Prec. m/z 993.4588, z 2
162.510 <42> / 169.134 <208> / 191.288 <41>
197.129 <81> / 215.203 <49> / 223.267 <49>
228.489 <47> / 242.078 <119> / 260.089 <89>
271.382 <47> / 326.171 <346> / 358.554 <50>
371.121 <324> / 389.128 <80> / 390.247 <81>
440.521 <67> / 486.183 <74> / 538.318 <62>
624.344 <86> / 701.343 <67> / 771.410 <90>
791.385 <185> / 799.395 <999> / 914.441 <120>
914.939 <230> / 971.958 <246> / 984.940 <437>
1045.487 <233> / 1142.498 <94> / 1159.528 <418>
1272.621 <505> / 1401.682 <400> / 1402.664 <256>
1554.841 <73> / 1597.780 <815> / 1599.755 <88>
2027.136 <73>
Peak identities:
y3 +SRK	390.247
y5 +SF	624.344
y6 +F	771.410
y8 +C[+57.0215]N	1045.487
y9 +N	1159.528
y10 +L	1272.621
y11 +E	1401.682
y11^2	701.343
y13 +PV	1597.780
y13^2	799.395
y15^2 +TE	914.441
b2 +[+43.0058]-DT	260.089
b3 +E	389.128
b4 +P	486.183
y9-NH3	1142.498
b2-H2O	242.078
b3-H2O	371.121
precursor-NH3^2	984.940
PV-CO internal	169.134
PV internal	197.129
EPV internal	326.171
y15^2 13C	914.939
Match: [+43.0058]-DTEPVELNC[+57.0215]NFSFSRK
Estimated confidence: 99%
Runners-up: nothing close
Theoretical neutral mass: 1984.8949 Da
Precursor mass error: +4.1 ppm
Intensity explained: 81%
Order not shown by the fragments: C9-N10, S12-F13, S14-K16

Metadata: The sample was obtained from Homo sapiens. Sample conditions: strain: U2OS; treatment: hydroxyurea; time: 2 h; extract: His10-SUMO-2 conjugate purification (denaturing). The peptides result from digestion with trypsin. Fragmentation | HCD.